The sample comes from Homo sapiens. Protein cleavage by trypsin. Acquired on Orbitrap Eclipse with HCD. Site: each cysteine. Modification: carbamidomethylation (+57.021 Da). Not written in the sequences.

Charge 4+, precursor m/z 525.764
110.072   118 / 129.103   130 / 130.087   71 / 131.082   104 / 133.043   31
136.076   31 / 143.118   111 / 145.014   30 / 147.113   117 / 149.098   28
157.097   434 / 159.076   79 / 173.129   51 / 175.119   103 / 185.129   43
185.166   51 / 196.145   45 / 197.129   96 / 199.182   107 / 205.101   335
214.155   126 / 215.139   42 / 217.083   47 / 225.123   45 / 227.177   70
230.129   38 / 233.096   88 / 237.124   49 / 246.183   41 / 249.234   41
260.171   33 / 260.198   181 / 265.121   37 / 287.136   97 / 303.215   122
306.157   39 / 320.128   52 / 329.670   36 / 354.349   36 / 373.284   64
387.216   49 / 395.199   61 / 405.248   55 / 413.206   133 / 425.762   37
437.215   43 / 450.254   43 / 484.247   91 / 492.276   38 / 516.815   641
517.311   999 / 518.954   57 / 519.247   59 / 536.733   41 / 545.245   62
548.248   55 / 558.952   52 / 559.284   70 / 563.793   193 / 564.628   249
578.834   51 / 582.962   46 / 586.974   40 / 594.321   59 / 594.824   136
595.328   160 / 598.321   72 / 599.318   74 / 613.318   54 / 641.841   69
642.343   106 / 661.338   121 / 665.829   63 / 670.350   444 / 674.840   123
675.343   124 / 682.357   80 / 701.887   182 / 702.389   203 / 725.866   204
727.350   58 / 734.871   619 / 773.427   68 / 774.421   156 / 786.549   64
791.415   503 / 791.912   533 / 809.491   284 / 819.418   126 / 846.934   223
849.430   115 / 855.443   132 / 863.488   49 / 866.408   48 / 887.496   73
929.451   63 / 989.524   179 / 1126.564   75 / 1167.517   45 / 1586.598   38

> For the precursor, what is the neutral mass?
The m/z less the proton mass (1.00728), all multiplied by 4, is 2099.027 Da.

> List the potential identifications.
TMSAQIEGGVHGLHSYEKR, 0.99

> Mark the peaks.
110.072 imm H, 136.076 imm Y, 175.119 y(1), 205.101 a(2), 233.096 b(2), 287.136 SAQ internal, 303.215 y(2), 320.128 b(3), 563.793 y(9)^2+, 595.328 y(4), 613.318 y(10)^2+, 641.841 y(11)^2+, 642.343 y(11)^2+ isotope, 661.338 y(12)-18^2+, 670.350 y(12)^2+, 682.357 y(5), 725.866 y(13)-18^2+, 734.871 y(13)^2+, 791.415 y(14)^2+, 791.912 y(14)^2+ isotope, 819.418 y(6), 846.934 y(15)-17^2+, 855.443 y(15)^2+, 989.524 y(8), 1126.564 y(9)

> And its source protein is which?
Inosine-5'-monophosphate dehydrogenase 1 (IMPDH1, P20839), residues 494 to 512.

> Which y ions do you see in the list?
y1, y2, y4, y5, y6, y8, y9, y10, y11, y12, y13, y14 and y15.